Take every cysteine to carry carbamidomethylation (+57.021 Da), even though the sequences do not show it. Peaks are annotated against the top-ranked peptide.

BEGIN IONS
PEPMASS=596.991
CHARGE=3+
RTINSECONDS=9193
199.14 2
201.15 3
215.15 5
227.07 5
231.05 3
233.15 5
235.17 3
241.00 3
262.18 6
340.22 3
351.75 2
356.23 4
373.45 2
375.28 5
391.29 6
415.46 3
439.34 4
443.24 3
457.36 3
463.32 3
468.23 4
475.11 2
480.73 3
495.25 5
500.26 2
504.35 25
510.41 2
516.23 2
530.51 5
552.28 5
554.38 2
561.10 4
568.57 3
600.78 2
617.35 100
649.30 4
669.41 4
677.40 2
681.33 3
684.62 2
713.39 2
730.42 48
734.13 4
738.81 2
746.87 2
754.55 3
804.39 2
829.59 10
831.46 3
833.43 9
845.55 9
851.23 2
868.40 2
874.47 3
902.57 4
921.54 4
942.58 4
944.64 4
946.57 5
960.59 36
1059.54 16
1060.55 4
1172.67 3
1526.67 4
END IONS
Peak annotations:
m/z 262.18: y2 +DK
m/z 375.28: y3 +I
m/z 504.35: y4 +E
m/z 845.55: y7 +DII
m/z 960.59: y8 +D
m/z 480.73: y8²⁺
m/z 235.17: b2 +YA
m/z 391.29: b3 +R
m/z 829.59: b7
m/z 415.46: b7²⁺
m/z 944.64: b8 +D
m/z 617.35: y5 or b5
m/z 730.42: b6 or y6
m/z 1059.54: b9 or y9
Assignment: YARPEIVDDIIEIDK
How sure: high
Modifications: none; Intensity explained: 62%; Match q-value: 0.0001; Residues whose order the peaks leave open: Y1-A2, P4-V7, D9-I11, D14-K15

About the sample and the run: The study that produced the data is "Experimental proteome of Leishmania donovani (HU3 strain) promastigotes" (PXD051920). This one is from Leishmania donovani. Recorded for this sample: strain: HU3; material: promastigote cells; time: mid-logarithmic growth phase; medium: RPMI with 10% fetal bovine serum and hemin. Protease for the digest: trypsin. Recorded on LTQ Orbitrap Velos. MS2 resolution: low (0.5 m/z tolerance).